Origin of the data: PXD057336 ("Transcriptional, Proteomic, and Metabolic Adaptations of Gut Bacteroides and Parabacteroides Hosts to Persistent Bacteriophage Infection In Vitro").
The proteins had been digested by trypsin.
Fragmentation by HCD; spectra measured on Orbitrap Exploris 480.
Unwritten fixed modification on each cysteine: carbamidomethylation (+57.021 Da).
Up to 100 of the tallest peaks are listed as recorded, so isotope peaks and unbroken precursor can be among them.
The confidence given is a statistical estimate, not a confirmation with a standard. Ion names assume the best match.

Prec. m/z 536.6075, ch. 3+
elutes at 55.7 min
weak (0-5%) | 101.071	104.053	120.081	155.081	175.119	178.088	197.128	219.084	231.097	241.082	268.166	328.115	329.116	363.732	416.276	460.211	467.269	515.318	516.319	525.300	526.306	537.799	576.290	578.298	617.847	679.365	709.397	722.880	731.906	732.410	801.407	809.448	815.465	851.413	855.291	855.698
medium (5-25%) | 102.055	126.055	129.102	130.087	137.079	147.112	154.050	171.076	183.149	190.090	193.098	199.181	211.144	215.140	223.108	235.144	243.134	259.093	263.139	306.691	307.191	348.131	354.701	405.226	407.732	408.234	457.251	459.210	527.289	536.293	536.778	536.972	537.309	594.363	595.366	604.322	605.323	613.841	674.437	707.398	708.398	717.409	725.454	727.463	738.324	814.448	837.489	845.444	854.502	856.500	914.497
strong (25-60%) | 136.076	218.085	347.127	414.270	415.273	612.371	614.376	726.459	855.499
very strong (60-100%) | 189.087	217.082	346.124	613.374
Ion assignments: y1+ +K 147.112, y7+ 801.407, y8+ +L 914.497, y12++ 613.841, y13++ +M 679.365, y14++ +S 722.880, y1-H2O+ 129.102, y1-NH3+ 130.087, a2+ 223.108, immonium E 102.055, immonium M 104.053, immonium Y 136.076, immonium Y isotope 137.079
Candidates: {"YSMGAAILDKENPAK": 0.90}
Modified residues: none; Calculated monoisotopic mass: 1606.8025 Da; Precursor mass error: -1.1 ppm; Share of listed intensity explained: 10%; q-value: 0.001; Order not fixed by the main ion series: G4-I7, D9-A14
Likely co-fragmented peptide: SEELPTPGLK/2 at m/z 535.79, with b2+ 217.082, b3+ 346.124, y4+ 414.270, b4+ 459.210, y5+ 515.318, y6+ 612.371, y7+ 725.454, y8+ 854.502